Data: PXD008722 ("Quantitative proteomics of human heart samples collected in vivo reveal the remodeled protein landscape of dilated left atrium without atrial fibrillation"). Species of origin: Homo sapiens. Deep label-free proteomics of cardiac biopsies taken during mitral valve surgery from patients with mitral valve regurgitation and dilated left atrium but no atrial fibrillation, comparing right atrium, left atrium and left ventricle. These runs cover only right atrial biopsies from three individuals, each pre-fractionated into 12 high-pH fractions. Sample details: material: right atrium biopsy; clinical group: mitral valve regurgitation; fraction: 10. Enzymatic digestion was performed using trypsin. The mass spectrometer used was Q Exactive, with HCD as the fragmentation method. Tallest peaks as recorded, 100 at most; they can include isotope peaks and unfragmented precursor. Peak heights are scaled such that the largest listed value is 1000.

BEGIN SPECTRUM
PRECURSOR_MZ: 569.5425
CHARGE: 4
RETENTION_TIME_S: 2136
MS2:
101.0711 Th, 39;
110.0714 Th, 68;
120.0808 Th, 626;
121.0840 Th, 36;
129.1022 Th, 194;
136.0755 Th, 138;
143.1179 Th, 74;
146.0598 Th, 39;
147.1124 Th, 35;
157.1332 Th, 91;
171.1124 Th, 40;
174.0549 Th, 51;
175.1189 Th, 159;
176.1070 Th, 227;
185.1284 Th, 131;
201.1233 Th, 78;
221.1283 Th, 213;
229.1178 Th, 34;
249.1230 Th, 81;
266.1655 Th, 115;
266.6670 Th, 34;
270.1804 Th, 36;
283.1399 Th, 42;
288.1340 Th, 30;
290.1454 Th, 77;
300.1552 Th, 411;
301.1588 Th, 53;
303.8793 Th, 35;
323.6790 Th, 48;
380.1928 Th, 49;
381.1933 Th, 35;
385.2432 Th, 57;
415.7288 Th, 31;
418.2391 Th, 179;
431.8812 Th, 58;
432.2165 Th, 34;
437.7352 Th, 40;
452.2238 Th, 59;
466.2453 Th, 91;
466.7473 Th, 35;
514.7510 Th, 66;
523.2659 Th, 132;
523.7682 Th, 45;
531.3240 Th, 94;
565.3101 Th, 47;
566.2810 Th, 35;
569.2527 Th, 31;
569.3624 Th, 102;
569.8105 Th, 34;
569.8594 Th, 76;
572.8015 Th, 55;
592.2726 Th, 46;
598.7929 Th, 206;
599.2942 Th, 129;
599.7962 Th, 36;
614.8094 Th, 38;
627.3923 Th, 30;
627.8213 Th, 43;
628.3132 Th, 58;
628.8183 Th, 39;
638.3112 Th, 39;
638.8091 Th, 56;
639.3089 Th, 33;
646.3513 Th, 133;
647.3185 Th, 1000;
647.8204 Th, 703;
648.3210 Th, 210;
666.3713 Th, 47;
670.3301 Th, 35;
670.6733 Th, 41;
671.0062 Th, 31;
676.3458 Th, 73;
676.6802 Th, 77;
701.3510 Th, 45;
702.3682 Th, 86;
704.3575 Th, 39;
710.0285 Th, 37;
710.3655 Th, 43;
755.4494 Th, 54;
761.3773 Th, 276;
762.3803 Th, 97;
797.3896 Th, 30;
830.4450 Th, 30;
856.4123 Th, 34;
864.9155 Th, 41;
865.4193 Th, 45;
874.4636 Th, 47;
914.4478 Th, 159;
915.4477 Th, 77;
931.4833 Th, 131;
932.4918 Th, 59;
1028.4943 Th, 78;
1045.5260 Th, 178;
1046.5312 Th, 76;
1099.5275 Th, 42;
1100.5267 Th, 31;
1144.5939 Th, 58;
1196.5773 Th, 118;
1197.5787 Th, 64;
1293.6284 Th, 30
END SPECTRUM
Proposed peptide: FTGIKHEW[Trp->Kynurenin]QVNGLDDIKDR, probability 0.90
Molecular formula: C100H155N29O32; Calculated monoisotopic mass: 2274.1393 Da; Intensity explained: 46%; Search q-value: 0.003; Protein: Cofilin-2 (CFL2, Q9Y281); Residues whose order the peaks leave open: G3-K5, H6-Q9
Identified fragments: 175.1189 (y1) | 290.1454 (y2) | 418.2391 (y3) | 531.3240 (y4) | 266.1655 (y4(2+)) | 646.3513 (y5) | 323.6790 (y5(2+)) | 761.3773 (y6) | 874.4636 (y7) | 437.7352 (y7(2+)) | 931.4833 (y8) | 466.2453 (y8(2+)) | 1045.5260 (y9) | 523.2659 (y9(2+)) | 1144.5939 (y10) | 572.8015 (y10(2+)) | 864.9155 (y14(2+)) | 676.3458 (y17(3+)) | 710.0285 (y18(3+)) | 249.1230 (b2) | 566.2810 (b9(2+)) | 701.3510 (b12(2+)) | 914.4478 (y8-NH3) | 1028.4943 (y9-NH3) | 514.7510 (y9-NH3(2+)) | 627.8213 (y11-H2O(2+)) | 628.3132 (y11-NH3(2+)) | 856.4123 (y14-NH3(2+)) | 288.1340 (b3-H2O) | 666.3713 (b6-H2O) | 221.1283 (a2) | 143.1179 (internal GI-CO) | 171.1124 (internal GI) | 201.1233 (internal LD-CO) | 229.1178 (internal LD) | 101.0711 (immonium Q) | 110.0714 (immonium H) | 120.0808 (immonium F) | 121.0840 (immonium F iso1) | 266.6670 (y4(2+) iso1) | 466.7473 (y8(2+) iso1) | 523.7682 (y9(2+) iso1) | 628.8183 (y11-NH3(2+) iso1) | 676.6802 (y17(3+) iso1) | 710.3655 (y18(3+) iso1) | 762.3803 (y6 iso1) | 865.4193 (y14(2+) iso1) | 915.4477 (y8-NH3 iso1) | 932.4918 (y8 iso1) | 1046.5312 (y9 iso1)